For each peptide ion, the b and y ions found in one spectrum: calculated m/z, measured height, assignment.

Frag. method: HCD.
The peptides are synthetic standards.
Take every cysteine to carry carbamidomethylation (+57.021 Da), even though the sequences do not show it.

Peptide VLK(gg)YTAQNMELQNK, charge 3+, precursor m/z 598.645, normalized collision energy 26
147.113[8] (y1)
213.160[39] (b2)
261.156[34] (y2)
389.214[18] (y3)
395.727[5] (b6(2+))
438.716[5] (y7(2+))
455.298[24] (b3)
459.756[6] (b7(2+))
502.298[50] (y4)
502.745[11] (y8(2+))
516.777[11] (b8(2+))
582.297[5] (b9(2+))
618.361[6] (b4)
631.341[92] (y5)
670.319[5] (y11(2+))
719.409[18] (b5)
762.381[57] (y6)
767.390[25] (b12(2+))
790.446[29] (b6)
791.388[100] (y12(2+))
847.930[22] (y13(2+))
876.424[80] (y7)
918.504[17] (b7)
1004.483[15] (y8)
1032.547[17] (b8)
1075.520[12] (y9)
1176.568[16] (y10)
1339.631[5] (y11)

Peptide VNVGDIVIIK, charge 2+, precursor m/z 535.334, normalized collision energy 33
147.113[10] (y1)
214.119[100] (b2)
260.197[13] (y2)
313.187[6] (b3)
373.281[15] (y3)
428.779[1] (y8(2+))
472.349[10] (y4)
585.433[12] (y5)
598.320[3] (b6)
700.460[12] (y6)
757.482[63] (y7)
856.550[38] (y8)
970.593[13] (y9)

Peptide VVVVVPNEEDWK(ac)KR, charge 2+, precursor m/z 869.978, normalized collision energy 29
175.119[3] (y1)
199.144[37] (b2)
298.213[69] (b3)
397.281[61] (b4)
496.349[8] (b5)
573.781[2] (y8(2+))
622.307[36] (y9(2+))
659.399[9] (y4)
671.841[10] (y10(2+))
721.375[4] (y11(2+))
770.910[6] (y12(2+))
774.426[3] (y5)
903.468[3] (y6)
1032.511[2] (y7)
1146.554[3] (y8)
1243.607[100] (y9)
1342.675[15] (y10)
1441.743[6] (y11)
1540.812[2] (y12)

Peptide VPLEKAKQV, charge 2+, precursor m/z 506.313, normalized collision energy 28
197.128[7] (b2)
246.145[4] (y2)
310.213[1] (b3)
374.240[1] (y3)
408.253[4] (y7(2+))
439.255[3] (b4)
445.277[2] (y4)
447.774[17] (b8(2+))
456.779[100] (y8(2+))
567.350[1] (b5)
573.372[5] (y5)
638.387[2] (b6)
702.414[9] (y6)
766.482[4] (b7)
815.499[15] (y7)
912.551[9] (y8)

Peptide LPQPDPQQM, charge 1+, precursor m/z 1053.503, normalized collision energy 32
211.144[8] (b2)
278.117[22] (y2)
339.203[19] (b3)
406.175[4] (y3)
436.255[3] (b4)
503.228[100] (y4)
551.282[51] (b5)
618.255[9] (y5)
715.308[88] (y6)
776.394[8] (b7)
843.367[4] (y7)
904.452[10] (b8)
940.419[18] (y8)

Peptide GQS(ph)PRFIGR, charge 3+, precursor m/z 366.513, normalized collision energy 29
175.119[8] (y1)
186.087[7] (b2)
232.140[22] (y2)
324.701[7] (y5(2+))
345.224[11] (y3)
373.227[100] (y6(2+))
492.293[16] (y4)

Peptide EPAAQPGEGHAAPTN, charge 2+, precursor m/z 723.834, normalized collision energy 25
227.103[1] (b2)
234.108[1] (y2)
298.140[2] (b3)
331.161[47] (y3)
369.177[4] (b4)
402.198[4] (y4)
475.720[3] (y10(2+))
497.235[16] (b5)
539.749[3] (y11(2+))
558.757[3] (b12(2+))
610.786[2] (y13(2+))
657.807[2] (b14(2+))
659.313[4] (y14(2+))
667.316[6] (y7)
780.352[1] (b8)
796.358[1] (y8)
853.380[3] (y9)
950.433[100] (y10)
974.433[1] (b10)
1045.470[3] (b11)
1078.491[5] (y11)
1116.507[16] (b12)
1149.528[3] (y12)
1220.565[2] (y13)

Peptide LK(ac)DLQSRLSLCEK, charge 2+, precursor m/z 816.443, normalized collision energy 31
147.113[33] (y1)
276.155[27] (y2)
284.197[50] (b2)
399.224[66] (b3)
436.186[80] (y3)
512.308[9] (b4)
542.311[11] (b9(2+))
549.270[26] (y4)
617.335[52] (y10(2+))
636.302[9] (y5)
674.848[28] (y11(2+))
678.869[10] (b11(2+))
759.901[78] (y12(2+))
883.500[8] (b7)
992.519[43] (y8)
996.584[11] (b8)
1083.616[35] (b9)
1120.578[39] (y9)
1196.700[54] (b10)
1233.662[32] (y10)
1348.689[100] (y11)
1356.730[30] (b11)
1485.773[32] (b12)

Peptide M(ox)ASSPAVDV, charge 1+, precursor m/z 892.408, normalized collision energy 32
219.080[49] (b2)
233.113[9] (y2)
306.112[10] (b3)
332.182[12] (y3)
393.144[15] (b4)
403.219[3] (y4)
490.197[3] (b5)
500.271[100] (y5)
561.234[13] (b6)
587.304[11] (y6)
660.302[9] (b7)
775.329[3] (b8)

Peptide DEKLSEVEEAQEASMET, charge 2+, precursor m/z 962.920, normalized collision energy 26
245.077[9] (b2)
249.108[54] (y2)
373.172[13] (b3)
380.149[47] (y3)
467.181[27] (y4)
486.256[49] (b4)
530.246[10] (b9(2+))
538.218[27] (y5)
565.764[13] (b10(2+))
573.288[36] (b5)
629.794[13] (b11(2+))
667.260[33] (y6)
694.315[64] (b12(2+))
702.330[46] (b6)
729.833[44] (b13(2+))
773.349[46] (b14(2+))
795.319[39] (y7)
801.399[100] (b7)
838.870[14] (b15(2+))
866.356[20] (y8)
930.441[67] (b8)
995.399[13] (y9)
1059.484[66] (b9)
1124.441[19] (y10)
1130.521[64] (b10)
1258.580[41] (b11)
1387.622[26] (b12)
1458.659[34] (b13)